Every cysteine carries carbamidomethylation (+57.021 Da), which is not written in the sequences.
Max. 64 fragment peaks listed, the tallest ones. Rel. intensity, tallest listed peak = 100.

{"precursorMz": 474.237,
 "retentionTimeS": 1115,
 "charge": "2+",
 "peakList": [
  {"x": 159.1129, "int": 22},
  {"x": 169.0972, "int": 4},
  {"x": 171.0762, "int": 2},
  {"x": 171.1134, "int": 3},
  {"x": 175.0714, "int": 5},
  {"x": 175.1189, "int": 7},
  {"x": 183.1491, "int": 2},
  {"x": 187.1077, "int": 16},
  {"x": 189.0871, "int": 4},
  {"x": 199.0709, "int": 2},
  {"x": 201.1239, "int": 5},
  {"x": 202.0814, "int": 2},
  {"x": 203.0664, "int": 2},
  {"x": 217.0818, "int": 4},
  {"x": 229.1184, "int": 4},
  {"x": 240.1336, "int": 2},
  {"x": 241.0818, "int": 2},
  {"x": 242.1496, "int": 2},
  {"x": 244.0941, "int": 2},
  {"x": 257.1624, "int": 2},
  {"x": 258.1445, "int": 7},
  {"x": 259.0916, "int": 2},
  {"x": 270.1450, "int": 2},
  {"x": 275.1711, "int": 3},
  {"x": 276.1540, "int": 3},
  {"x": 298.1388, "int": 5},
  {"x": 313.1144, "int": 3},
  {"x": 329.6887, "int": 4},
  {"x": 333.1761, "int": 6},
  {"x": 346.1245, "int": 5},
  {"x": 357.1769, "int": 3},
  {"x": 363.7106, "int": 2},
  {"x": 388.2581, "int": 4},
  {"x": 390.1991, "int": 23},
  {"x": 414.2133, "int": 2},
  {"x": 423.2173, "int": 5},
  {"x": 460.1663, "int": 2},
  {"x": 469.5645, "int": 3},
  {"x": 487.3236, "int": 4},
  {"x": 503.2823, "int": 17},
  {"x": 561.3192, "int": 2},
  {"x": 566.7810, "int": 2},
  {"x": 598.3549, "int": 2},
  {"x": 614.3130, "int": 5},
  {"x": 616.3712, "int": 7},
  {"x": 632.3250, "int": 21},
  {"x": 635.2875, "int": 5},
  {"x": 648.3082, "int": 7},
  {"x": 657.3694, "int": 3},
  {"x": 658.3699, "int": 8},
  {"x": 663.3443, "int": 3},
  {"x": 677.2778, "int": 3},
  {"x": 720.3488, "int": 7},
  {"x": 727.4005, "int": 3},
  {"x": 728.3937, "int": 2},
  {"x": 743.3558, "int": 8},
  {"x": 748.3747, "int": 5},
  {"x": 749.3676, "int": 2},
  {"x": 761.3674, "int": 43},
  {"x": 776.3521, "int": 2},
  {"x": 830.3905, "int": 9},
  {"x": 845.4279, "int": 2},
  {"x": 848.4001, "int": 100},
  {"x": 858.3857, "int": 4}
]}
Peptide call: VSEELGGEK
Chance of being right: 99%
Modifications: none; Molecular formula: C39H66N10O17; Theoretical neutral mass: 946.4607 Da; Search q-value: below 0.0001; Source protein: Transcription termination/antitermination protein NusA (nusA, O66618); Location: 239-247; Measured neutral mass: 946.459 Da; Order not fixed by the main ion series: E8-K9
Assigned peaks: 159.11: a_2, 169.10: b_2-H2O, 171.11: internal LG, 187.11: b_2, 189.09: internal SE-CO, 199.07: internal SE-H2O, 217.08: internal SE, 241.08: internal EE-H2O, 244.09: internal GGE, 258.14: y_2-H2O, 259.09: internal EE, 276.15: y_2, 298.14: b_3-H2O, 333.18: y_3, 346.12: internal SEE, 357.18: internal ELGG, 390.20: y_4, 503.28: y_5, 614.31: y_6-H2O, 632.33: y_6, 743.36: y_7-H2O, 761.37: y_7, 830.39: y_8-H2O, 848.40: y_8

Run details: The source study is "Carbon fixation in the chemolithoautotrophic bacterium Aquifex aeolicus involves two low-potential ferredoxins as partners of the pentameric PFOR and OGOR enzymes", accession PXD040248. Sample species: Aquifex aeolicus. Experimental condition: strain: VF5; material: cells; medium: SME mineral medium with thiosulfate under H2/CO2; time: late exponential phase; extract: total protein extract (5% SDS), S-Trap digestion. For digestion, trypsin was used. Instrument and fragmentation method: Q Exactive, HCD.